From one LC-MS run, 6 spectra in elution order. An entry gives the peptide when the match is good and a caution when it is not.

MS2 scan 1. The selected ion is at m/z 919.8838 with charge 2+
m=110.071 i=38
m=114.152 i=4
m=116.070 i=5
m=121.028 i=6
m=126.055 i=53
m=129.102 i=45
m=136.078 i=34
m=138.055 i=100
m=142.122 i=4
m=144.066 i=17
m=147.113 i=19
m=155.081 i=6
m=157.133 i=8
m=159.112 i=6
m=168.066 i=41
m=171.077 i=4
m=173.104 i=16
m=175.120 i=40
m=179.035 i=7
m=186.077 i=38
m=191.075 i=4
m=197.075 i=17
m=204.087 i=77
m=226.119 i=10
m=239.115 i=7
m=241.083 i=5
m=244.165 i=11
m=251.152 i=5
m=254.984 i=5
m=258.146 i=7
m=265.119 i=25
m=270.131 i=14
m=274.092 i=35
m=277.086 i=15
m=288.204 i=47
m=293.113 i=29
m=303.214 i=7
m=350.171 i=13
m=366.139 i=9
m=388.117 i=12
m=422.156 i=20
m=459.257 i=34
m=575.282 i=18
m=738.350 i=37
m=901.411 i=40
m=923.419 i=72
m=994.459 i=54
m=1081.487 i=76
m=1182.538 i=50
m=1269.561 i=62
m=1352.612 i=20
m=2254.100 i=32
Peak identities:
175.120  y1 +R
288.204  y2 +L
575.282  y5 +GDD
738.350  y6 +Y
923.419  y8 +GQ
994.459  y9 +A
1081.487  y10 +S
1182.538  y11 +T
1269.561  y12 +S
293.113  b2 +YE
422.156  b3 +E
1352.612  y13-CH4SO
265.119  a2
277.086  int(EM(ox))
136.078  imm. Y
Leading candidate: YEEM(ox)STSAGQYGDDLR at M+1
Match probability: 99%
PTMs: oxidation on M4
Cleavages seen: 11 of 15
Order not shown by the fragments: Y1-E2, G9-Q10, G12-D14

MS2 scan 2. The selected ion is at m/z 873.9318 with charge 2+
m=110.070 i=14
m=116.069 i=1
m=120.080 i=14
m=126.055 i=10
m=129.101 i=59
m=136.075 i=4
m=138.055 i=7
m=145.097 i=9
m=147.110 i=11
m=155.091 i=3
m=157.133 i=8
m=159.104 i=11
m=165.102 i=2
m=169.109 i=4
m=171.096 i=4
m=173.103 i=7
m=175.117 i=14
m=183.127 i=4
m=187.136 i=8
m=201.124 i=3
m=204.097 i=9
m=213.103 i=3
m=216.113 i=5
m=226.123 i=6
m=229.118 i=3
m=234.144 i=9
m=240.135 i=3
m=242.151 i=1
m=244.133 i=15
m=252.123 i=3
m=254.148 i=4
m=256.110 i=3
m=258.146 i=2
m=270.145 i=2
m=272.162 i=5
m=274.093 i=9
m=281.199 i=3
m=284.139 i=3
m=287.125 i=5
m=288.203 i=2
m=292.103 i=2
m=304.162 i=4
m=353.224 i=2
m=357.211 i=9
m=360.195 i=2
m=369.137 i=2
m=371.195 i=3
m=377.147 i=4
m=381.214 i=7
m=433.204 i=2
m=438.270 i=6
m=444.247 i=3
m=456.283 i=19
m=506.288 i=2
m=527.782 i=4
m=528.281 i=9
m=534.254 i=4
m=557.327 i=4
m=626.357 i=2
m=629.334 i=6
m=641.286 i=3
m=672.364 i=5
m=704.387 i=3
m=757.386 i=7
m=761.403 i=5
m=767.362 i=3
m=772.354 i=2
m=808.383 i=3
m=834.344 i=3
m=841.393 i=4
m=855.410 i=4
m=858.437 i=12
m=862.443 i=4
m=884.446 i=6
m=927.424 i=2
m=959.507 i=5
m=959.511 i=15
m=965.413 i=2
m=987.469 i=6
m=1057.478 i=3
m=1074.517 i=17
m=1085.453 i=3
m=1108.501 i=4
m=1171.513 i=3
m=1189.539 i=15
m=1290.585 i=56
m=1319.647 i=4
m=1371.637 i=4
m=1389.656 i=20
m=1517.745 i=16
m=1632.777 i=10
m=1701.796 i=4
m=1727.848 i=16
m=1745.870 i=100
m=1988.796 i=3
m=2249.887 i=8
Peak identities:
147.110  y1 +K
234.144  y2 +S
381.214  y3 +F
528.281  y4 +F
629.334  y5 +T
757.386  y7 +GA
858.437  y8 +T
987.469  y9 +E
1074.517  y10 +S
1189.539  y11 +D
1290.585  y12 +T
1389.656  y13 +V
1517.745  y14 +K
1632.777  y15 +D
229.118  b2 +ID
357.211  b3 +K
456.283  b4 +V
557.327  b5 +T
672.364  b6 +D
129.101  y1-H2O
1057.478  y10-NH3
1171.513  y11-H2O
1371.637  y13-H2O
808.383  y15-NH3 2+
438.270  b4-H2O
201.124  a2
1745.870  p
444.247  int(DKVT)
120.080  imm. F
Leading candidate: IDKVTDSETGATFFSK at M+1
Match probability: 99%
PTMs: none
Cleavages seen: 14 of 15
Order not shown by the fragments: G10-A11

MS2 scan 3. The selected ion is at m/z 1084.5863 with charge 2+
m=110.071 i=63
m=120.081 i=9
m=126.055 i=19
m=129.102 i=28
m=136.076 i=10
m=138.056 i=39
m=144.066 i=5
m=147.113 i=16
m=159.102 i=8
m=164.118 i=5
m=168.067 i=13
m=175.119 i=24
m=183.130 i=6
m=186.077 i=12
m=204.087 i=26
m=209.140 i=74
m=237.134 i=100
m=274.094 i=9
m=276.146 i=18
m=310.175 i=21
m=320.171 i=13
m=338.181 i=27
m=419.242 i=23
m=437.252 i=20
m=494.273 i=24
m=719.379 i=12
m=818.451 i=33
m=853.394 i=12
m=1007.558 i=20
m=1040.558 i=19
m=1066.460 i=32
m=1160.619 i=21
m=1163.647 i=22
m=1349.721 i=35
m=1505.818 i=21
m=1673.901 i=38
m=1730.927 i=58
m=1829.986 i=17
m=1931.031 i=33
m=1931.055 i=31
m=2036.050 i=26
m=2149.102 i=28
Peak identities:
147.113  y1 +K
310.175  y2 +Y
1007.558  y8
1163.647  y10 +GV
1349.721  y11 +W
1505.818  y13 +GV
1673.901  y15 +PA
1730.927  y16 +G
1829.986  y17 +V
1931.031  y18 +T
237.134  b2 +HV
338.181  b3 +T
437.252  b4 +V
494.273  b5 +G
719.379  b8 +PAG
818.451  b9 +V
1160.619  b12 +WGV
129.102  y1-H2O
320.171  b3-H2O
419.242  b4-H2O
209.140  a2
110.071  imm. H
136.076  imm. Y
Leading candidate: HVTVGPAGVWGVNKDNLIYK at M+1
Match probability: 99%
PTMs: none
Cleavages seen: 11 of 19
Order not shown by the fragments: H1-V2, P6-A7, G11-V12, N13-I18

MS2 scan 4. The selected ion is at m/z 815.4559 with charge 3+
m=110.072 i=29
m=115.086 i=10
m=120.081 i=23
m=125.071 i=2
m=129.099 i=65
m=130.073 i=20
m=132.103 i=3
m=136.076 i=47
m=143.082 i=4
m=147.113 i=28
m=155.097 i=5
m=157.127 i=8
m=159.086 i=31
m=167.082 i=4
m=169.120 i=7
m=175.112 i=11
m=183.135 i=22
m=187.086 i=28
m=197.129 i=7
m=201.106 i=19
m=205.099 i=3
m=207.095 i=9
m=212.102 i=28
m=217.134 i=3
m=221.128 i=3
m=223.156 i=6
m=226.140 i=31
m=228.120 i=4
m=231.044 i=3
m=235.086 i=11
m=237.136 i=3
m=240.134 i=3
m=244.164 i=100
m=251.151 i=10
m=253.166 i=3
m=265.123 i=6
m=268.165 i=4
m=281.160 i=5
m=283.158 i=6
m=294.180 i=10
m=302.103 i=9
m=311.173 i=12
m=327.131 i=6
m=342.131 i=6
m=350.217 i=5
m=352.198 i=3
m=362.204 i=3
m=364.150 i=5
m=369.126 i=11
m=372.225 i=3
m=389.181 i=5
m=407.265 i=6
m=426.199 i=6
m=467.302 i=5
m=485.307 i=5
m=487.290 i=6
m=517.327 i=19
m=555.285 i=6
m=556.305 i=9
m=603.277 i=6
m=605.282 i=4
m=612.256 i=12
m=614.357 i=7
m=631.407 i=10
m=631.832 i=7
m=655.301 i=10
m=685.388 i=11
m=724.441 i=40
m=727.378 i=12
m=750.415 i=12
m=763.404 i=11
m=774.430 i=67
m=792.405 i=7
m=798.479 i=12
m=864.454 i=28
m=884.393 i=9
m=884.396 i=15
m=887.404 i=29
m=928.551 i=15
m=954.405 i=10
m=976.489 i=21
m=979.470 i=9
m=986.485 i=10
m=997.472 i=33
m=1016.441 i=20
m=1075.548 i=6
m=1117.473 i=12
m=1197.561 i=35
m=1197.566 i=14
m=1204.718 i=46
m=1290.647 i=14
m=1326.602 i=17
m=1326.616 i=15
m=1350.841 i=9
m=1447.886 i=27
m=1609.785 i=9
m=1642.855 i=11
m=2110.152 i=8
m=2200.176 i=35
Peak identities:
147.113  y1 +K
244.164  y2 +P
487.290  y4 +KD
928.551  y8
1350.841  y12
1447.886  y13 +P
724.441  y13 2+
884.393  b8
997.472  b9 +L
1290.647  b12 +PPV
979.470  b9-H2O
294.180  int(PPV)
350.217  int(LVH)
372.225  int(KKD)
407.265  int(LPPV)
485.307  int(LKKD)
110.072  imm. H
Leading candidate: M(ox)SN(deam)GQLVHLPPVILAELKKDPK
Match probability: 55%
Also possible: M(ox)SNGQ(deam)LVHLPPVILAELKKDPK - 5%

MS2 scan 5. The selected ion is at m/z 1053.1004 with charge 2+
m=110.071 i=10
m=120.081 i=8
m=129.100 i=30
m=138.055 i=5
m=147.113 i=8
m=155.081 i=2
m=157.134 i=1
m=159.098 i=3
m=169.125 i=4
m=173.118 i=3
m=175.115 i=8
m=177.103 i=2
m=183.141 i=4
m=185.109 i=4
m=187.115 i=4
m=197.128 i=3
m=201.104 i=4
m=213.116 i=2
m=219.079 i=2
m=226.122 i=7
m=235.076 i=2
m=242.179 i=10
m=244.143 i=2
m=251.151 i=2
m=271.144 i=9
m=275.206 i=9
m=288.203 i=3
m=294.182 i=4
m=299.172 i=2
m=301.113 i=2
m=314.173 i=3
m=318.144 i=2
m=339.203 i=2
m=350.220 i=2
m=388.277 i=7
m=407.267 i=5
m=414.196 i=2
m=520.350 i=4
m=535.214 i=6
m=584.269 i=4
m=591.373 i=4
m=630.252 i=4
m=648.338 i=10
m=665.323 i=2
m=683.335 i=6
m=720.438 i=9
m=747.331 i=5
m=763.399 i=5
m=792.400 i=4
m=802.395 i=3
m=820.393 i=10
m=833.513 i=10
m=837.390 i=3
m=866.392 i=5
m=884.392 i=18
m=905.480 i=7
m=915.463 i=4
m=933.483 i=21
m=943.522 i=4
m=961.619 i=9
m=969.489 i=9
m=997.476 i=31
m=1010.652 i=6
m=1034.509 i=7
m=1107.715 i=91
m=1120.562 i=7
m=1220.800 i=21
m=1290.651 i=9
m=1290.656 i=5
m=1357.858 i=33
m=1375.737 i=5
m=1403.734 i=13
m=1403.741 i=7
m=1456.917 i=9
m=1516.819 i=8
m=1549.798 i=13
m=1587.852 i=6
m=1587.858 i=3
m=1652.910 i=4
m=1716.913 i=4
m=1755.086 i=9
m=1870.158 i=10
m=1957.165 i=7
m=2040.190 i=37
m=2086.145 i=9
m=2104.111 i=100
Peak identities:
147.113  y1 +K
275.206  y2 +K
1010.652  y9
1107.715  y10 +P
1220.800  y11 +L
1357.858  y12 +H
1456.917  y13 +V
1755.086  y16 +GQL
1957.165  y18 +SN(deam)
235.076  b2 +M(ox)S
747.331  b7
884.392  b8 +H
997.476  b9 +L
1290.651  b12 +PPV
1403.734  b13 +I
1516.819  b14 +L
1587.858  b15 +A
1716.913  b16 +E
584.269  b6-CH4SO
630.252  b6-H2O
683.335  b7-CH4SO
820.393  b8-CH4SO
933.483  b9-CH4SO
1652.910  b16-CH4SO
1375.737  a13
294.182  int(PPV)
299.172  int(GQL)
301.113  int(N(deam)GQ)
314.173  int(LAE)
350.220  int(LVH)
407.267  int(LPPV)
414.196  int(N(deam)GQL)
520.350  int(PPVIL)
110.071  imm. H
Leading candidate: M(ox)SN(deam)GQLVHLPPVILAELKK at M+1
Match probability: 90%
PTMs: oxidation on M1 and deamidation on N3
Cleavages seen: 15 of 18
Order not shown by the fragments: G4-L6, P11-V12

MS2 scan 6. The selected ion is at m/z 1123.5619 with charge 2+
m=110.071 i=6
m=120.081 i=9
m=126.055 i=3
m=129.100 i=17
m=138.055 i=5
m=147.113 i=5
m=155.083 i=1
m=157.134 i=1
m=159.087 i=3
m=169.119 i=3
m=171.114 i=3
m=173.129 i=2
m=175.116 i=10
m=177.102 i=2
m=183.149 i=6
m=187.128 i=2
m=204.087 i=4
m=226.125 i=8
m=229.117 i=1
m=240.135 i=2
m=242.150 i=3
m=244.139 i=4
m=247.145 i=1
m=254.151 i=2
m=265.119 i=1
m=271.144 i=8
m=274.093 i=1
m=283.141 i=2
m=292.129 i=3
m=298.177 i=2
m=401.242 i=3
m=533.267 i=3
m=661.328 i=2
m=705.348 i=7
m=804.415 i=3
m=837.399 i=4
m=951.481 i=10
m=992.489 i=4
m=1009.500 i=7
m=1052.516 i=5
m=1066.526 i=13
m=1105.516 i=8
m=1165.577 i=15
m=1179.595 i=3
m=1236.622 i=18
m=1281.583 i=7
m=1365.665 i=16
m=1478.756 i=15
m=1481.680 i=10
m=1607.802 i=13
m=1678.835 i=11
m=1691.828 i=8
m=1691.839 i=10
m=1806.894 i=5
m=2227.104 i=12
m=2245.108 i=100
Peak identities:
175.116  y1 +R
533.267  y5
705.348  y7 +TA
804.415  y8 +V
951.481  y9 +F
1066.526  y10 +D
1165.577  y11 +V
1236.622  y12 +A
1365.665  y13 +E
1478.756  y14 +L
1607.802  y15 +E
1678.835  y16 +A
1806.894  y17 +Q
1009.500  b8
1179.595  b10 +AV
992.489  b8-NH3
2245.108  p
120.081  imm. F
Leading candidate: KFYQAELEAVDFVTASEAAR at M+1
Match probability: 99%
PTMs: none
Cleavages seen: 13 of 19
Order not shown by the fragments: K1-Y3, T14-A15, S16-A19

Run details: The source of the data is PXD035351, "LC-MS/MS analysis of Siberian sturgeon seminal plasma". Origin (species): Acipenser baerii. Proteomic characterisation of seminal plasma from mature male Siberian sturgeon after hormone-induced spermiation, combining gel-free LC-MS/MS with 2DE and blue native/SDS-PAGE. There are no experimental groups; six males were sampled and each sample was acquired over several MS1 scan ranges. Recorded for this sample: material: seminal plasma; treatment: LH-RH injection. The peptides come from proteins digested with trypsin. Instrument for these spectra: Orbitrap Exploris 480.